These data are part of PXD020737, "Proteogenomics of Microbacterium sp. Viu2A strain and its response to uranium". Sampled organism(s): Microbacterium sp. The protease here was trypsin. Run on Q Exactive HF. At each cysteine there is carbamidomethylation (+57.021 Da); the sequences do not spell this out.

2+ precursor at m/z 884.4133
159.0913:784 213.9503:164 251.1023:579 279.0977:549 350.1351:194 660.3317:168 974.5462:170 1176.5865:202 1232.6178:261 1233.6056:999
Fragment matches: 660.3317 y6; 1232.6178 y12; 279.0977 b2; 350.1351 b3; 251.1023 a2; 159.0913 immonium W
Ranked matches:
#1 DYAWGSDSLLADLEGR, highly likely
Modifications: none
Formula: C77H114N20O28
Monoisotopic mass: 1766.8111 Da
Explained intensity: 62%
Cleavages seen: 4 of 15
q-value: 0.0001
Precursor neutral mass: 1766.812 Da